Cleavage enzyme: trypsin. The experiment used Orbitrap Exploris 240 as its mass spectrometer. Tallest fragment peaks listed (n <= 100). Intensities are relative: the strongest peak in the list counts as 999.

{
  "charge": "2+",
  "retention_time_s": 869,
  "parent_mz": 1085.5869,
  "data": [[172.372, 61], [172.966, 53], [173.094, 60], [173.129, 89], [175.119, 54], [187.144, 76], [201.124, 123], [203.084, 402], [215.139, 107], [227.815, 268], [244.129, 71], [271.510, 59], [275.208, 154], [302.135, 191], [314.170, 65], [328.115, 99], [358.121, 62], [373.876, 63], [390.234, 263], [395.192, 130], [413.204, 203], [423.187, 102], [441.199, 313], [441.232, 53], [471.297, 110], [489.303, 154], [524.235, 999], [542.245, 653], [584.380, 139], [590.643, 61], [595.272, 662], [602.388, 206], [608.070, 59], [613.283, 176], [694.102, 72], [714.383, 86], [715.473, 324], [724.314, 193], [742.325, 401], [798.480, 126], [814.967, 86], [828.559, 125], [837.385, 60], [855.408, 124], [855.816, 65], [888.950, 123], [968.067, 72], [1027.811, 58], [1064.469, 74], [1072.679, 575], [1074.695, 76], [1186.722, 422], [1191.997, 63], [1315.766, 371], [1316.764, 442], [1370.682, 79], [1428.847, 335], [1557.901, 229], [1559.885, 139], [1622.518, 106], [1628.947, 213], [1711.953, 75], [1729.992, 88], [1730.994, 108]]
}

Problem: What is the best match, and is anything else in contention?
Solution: (-17.03)-QDTLTAELENPFILLVDKK
Chance of being right: 0.99

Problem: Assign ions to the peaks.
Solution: b5-H2O 524.235; b6-H2O 595.272; b5 542.245; y9 1072.679; y11 13C 1316.764; y10 1186.722; b7 742.325; y11 1315.766; y12 1428.847; y6 715.473; b4 441.199; y3 390.234; y13 1557.901; y14 1628.947; y5 602.388; a4 413.204; b7-H2O 724.314; int(TAE) 302.135; b6 613.283; y2 275.208; y4 489.303; y5-H2O 584.380; y7 828.559; b8 855.408; y4-H2O 471.297; y15 13C 1730.994; int(TL) 215.139; b4-H2O 423.187; b3 328.115; y15 1729.992; y14^2+ 814.967; int(TL-CO) 187.144; y15-H2O 1711.953; int(DK) 244.129; int(AEL) 314.170; int(TA) 173.094